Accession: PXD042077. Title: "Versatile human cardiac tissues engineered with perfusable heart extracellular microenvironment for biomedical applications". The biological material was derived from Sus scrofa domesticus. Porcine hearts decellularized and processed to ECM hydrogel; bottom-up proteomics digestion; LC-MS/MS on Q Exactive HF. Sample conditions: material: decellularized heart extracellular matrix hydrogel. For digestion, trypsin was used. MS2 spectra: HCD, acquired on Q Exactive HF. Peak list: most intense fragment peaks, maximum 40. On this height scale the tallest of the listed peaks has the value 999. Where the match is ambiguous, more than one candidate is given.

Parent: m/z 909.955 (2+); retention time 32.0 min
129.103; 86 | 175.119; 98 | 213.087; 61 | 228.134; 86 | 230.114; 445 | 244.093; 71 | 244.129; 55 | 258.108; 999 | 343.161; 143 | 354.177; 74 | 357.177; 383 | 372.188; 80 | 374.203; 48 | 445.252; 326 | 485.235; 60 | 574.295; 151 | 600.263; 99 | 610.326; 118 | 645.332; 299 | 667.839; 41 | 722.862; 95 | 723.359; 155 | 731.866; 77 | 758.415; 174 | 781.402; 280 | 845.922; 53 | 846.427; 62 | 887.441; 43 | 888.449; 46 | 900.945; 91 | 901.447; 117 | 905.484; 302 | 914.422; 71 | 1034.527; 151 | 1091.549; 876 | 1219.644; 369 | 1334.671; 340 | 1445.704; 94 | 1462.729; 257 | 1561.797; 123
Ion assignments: 175.119 -> y1, 445.252 -> y5, 574.295 -> y6, 645.332 -> y7, 758.415 -> y8, 905.484 -> y9, 1034.527 -> y10, 1091.549 -> y11, 1219.644 -> y12, 610.326 -> y12²⁺, 1334.671 -> y13, 667.839 -> y13²⁺, 1462.729 -> y14, 731.866 -> y14²⁺, 1561.797 -> y15, 781.402 -> y15²⁺, 845.922 -> y16²⁺, 258.108 -> b2, 357.177 -> b3, 485.235 -> b4, 600.263 -> b5, 914.422 -> b8, 1445.704 -> y14-NH3, 722.862 -> y14-H2O²⁺, 723.359 -> y14-NH3²⁺, 230.114 -> a2, 900.945 -> precursor-H2O²⁺, 901.447 -> precursor-NH3²⁺, 228.134 -> internal VQ, 244.093 -> internal QD, 244.129 -> internal DK, 343.161 -> internal VQD, 372.188 -> internal QDK, 846.427 -> y16²⁺ isotope
Candidates:
* [Carbamidomethyl]-AEVQDKGEFLAEGGGVR | 0.90
Modified residues: carbamidomethylation on the N-terminus
Theoretical neutral mass: 1817.8908 Da
Matched intensity: 95%
Backbone bonds with an ion: 13 of 16
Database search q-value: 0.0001
Observed mass: 1817.895 Da
Order not fixed by the main ion series: G13-V16